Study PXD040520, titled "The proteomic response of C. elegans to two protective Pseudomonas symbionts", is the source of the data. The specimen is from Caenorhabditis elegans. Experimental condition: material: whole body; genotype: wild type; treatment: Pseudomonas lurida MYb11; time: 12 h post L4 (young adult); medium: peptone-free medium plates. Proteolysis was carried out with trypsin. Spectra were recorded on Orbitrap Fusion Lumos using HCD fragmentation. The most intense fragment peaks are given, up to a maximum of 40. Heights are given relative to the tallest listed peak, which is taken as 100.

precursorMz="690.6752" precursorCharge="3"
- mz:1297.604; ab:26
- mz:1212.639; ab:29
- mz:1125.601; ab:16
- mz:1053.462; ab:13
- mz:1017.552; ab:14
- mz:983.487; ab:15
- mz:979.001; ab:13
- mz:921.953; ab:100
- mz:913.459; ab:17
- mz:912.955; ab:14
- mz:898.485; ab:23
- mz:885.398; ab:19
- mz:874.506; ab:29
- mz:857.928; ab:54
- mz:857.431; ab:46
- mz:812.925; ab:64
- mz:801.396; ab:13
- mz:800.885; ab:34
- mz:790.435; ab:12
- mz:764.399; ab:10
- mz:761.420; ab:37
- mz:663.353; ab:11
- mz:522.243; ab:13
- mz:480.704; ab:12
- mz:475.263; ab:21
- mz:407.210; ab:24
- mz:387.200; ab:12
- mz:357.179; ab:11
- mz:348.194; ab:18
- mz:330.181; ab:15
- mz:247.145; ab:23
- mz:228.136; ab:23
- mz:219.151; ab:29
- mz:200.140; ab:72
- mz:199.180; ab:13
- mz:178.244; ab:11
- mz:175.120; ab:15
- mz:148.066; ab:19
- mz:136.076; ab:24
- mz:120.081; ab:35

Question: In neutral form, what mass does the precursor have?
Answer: Neutral mass: 2069.004 Da; formula: (m/z − 1.00728) × 3.

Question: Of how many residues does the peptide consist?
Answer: The peptide has 17 residues.

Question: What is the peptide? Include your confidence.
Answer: NLEIFRPFPASFEDMTR
How sure: secure

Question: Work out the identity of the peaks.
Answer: y15^2+ 921.953; a2 200.140; y14^2+ isotope 857.928; y14^2+ 857.431; F immonium 120.081; y13^2+ 800.885; y11 1297.604; y3 407.210; b2 228.136; y15-H2O^2+ isotope 913.459; y1 175.120; b8 1017.552; y15-H2O^2+ 912.955; b3 357.179